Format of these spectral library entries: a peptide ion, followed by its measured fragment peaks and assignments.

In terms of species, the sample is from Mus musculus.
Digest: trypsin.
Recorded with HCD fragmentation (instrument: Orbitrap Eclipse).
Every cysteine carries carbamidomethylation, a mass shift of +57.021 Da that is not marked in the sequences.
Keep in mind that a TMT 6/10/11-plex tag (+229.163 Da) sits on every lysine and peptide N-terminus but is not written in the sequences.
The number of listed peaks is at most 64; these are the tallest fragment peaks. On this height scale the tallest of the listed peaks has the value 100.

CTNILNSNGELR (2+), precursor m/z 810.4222
115.087 / 4.3, 116.071 / 8.0, 156.113 / 9.7, 158.092 / 18.7 [y1-NH3], 172.072 / 4.5 [internal NG], 173.149 / 8.9, 175.119 / 62.4 [y1], 176.160 / 6.1, 181.576 / 4.5, 186.153 / 10.4,
188.160 / 13.2, 200.139 / 7.9 [internal NI-CO], 202.082 / 10.7 [internal NS], 216.098 / 16.3 [internal TN], 228.134 / 9.6 [internal NI], 230.170 / 91.6 [whole tag], 259.104 / 5.1 [internal SNG], 271.176 / 20.3 [y2-NH3], 288.203 / 55.6 [y2], 301.114 / 6.5 [internal NGE],
329.182 / 10.5 [internal TNI], 362.206 / 47.6 [a1], 371.120 / 4.3, 376.128 / 6.0, 376.276 / 5.3, 390.201 / 42.5 [b1], 439.230 / 4.3, 447.222 / 4.8, 457.240 / 4.8 [y4-NH3], 463.254 / 14.5 [a2],
468.136 / 4.9, 474.267 / 9.9 [y4], 485.163 / 4.9, 489.213 / 4.2, 491.249 / 23.1 [b2], 561.265 / 7.3, 571.283 / 10.7 [y5-NH3], 577.297 / 19.8 [a3], 587.281 / 7.1 [b3-H2O], 588.310 / 7.4 [y5],
605.291 / 100.0 [b3], 606.276 / 5.7, 675.342 / 11.9 [y6], 690.381 / 37.7 [a4], 718.375 / 65.1 [b4], 767.469 / 5.0, 772.358 / 10.0 [y7-NH3], 789.385 / 12.9 [y7], 803.464 / 5.4 [a5], 831.459 / 28.1 [b5],
902.468 / 18.7 [y8], 945.502 / 14.7 [b6], 1015.552 / 9.0 [y9], 1032.534 / 4.5 [b7], 1112.569 / 5.9 [y10-NH3], 1129.594 / 10.7 [y10], 1230.642 / 14.4 [y11], 1390.673 / 10.9, 1444.688 / 6.7, 1447.695 / 7.3,
1461.708 / 16.0, 1462.708 / 24.6, 1464.719 / 18.3, 1465.716 / 19.3
Posterior probability: 99%

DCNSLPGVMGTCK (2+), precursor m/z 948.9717
110.071 / 8.9, 138.055 / 67.5, 144.065 / 5.5, 148.794 / 3.7, 148.803 / 3.2, 155.081 / 4.0, 168.065 / 8.0, 173.149 / 5.5, 175.119 / 4.0, 176.159 / 6.2,
181.573 / 8.6, 186.076 / 5.1, 186.153 / 6.7, 188.159 / 10.7, 204.087 / 6.2, 230.170 / 100.0 [whole tag], 247.197 / 6.1, 248.181 / 9.7, 254.150 / 4.2 [internal PGV], 273.212 / 7.2,
317.202 / 3.7 [a1], 345.197 / 12.9 [b1], 376.276 / 27.3 [y1], 388.255 / 3.3, 402.218 / 3.3, 416.250 / 5.8, 477.232 / 5.0 [a2], 487.308 / 5.2, 489.360 / 4.6, 490.319 / 3.1,
503.282 / 2.7, 505.228 / 5.0 [b2], 515.303 / 10.6, 536.306 / 4.3 [y2], 576.393 / 6.5, 591.276 / 6.9 [a3], 604.328 / 3.0, 604.360 / 10.0, 609.308 / 3.9, 614.371 / 8.2,
619.271 / 12.8 [b3], 632.324 / 6.4, 678.308 / 18.5 [a4], 688.293 / 5.7 [b4-H2O], 691.360 / 2.7, 694.377 / 6.8 [y4], 701.405 / 2.9, 706.303 / 20.5 [b4], 719.356 / 6.2, 737.367 / 3.4,
738.370 / 5.6, 791.392 / 11.6 [a5], 792.468 / 6.4, 819.387 / 7.4 [b5], 825.416 / 5.7 [y5], 832.442 / 3.2, 973.466 / 2.8 [b7], 978.544 / 3.5, 981.507 / 3.0 [y7], 1050.583 / 3.4,
1052.594 / 2.7, 1053.587 / 3.0, 1078.558 / 12.6 [y8], 1207.709 / 15.7
Posterior probability: 99%